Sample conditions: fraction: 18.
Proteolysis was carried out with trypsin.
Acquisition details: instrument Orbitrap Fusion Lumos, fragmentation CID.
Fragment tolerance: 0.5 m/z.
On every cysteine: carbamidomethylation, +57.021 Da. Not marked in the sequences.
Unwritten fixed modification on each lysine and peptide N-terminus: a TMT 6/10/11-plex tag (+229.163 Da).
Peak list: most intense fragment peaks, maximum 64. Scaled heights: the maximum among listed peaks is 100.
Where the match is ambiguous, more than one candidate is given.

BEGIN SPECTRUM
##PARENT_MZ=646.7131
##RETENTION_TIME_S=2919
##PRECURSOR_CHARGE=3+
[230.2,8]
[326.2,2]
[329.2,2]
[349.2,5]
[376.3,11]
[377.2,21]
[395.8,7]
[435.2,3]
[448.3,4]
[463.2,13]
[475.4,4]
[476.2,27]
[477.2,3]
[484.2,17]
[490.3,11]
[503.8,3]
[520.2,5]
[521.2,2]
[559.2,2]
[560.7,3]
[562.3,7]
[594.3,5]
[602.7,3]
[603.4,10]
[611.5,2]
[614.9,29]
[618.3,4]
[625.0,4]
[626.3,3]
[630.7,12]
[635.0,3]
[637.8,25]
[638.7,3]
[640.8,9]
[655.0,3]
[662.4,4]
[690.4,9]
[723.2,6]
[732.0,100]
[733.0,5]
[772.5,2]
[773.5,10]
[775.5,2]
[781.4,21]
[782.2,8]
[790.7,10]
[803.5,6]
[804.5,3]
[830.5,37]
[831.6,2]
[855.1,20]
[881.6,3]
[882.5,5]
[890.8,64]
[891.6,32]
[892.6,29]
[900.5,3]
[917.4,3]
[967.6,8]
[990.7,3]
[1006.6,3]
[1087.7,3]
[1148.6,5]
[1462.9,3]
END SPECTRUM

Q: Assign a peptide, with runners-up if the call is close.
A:
1) FVPGSSQSEGKK 99%

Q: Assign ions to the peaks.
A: 349.2 (a1) | 376.3 (y1) | 377.2 (b1) | 395.8 (y3++) | 448.3 (a2) | 476.2 (b2) | 477.2 (b2 isotope) | 503.8 (y5++) | 594.3 (b10-H2O++) | 603.4 (b10++) | 611.5 (y7++) | 640.8 (parent-H2O+++) | 655.0 (y8++) | 732.0 (y10++) | 781.4 (y11++) | 790.7 (y3) | 804.5 (b6) | 1006.6 (y5) | 1148.6 (b9) | 1462.9 (y10)